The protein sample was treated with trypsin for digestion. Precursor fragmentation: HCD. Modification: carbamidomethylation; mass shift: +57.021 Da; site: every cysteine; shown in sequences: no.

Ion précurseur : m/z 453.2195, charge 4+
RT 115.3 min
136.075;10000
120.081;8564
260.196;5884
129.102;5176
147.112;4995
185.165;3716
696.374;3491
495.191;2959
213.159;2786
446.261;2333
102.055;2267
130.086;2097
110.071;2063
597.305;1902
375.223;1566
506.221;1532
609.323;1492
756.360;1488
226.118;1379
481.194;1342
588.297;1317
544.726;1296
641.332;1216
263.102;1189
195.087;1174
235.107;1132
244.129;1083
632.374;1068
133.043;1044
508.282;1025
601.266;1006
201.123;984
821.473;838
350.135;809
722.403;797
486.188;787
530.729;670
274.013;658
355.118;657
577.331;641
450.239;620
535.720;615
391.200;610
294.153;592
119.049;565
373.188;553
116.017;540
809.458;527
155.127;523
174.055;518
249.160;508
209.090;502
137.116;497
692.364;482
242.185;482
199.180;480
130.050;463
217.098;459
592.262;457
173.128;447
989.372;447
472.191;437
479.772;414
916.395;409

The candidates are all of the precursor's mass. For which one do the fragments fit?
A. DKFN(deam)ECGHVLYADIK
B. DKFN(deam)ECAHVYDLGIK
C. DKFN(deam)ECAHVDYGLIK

A, i.e. DKFN(deam)ECGHVLYADIK.

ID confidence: 99%
Ion assignments:
- 102.055: E immonium
- 110.071: H immonium
- 120.081: F immonium
- 129.102: y1-H2O
- 130.086: y1-NH3
- 133.043: C(cam) immonium
- 136.075: Y immonium
- 147.112: y1
- 185.165: VL-CO internal
- 195.087: GH internal
- 213.159: VL internal
- 226.118: b2-H2O
- 235.107: YA internal
- 242.185: y2-H2O
- 244.129: b2
- 260.196: y2
- 263.102: FN(deam) internal
- 294.153: GHV internal
- 350.135: YAD internal
- 355.118: CGH internal
- 373.188: b3-H2O
- 375.223: y3
- 391.200: b3
- 446.261: y4
- 479.772: y8²⁺
- 486.188: b8-H2O²⁺
- 495.191: b8²⁺
- 506.221: b4
- 508.282: y9²⁺
- 535.720: b9-H2O²⁺
- 544.726: b9²⁺
- 588.297: y10²⁺
- 592.262: b10-H2O²⁺
- 601.266: b10²⁺
- 609.323: y5
- 722.403: y6
- 821.473: y7
- 989.372: b8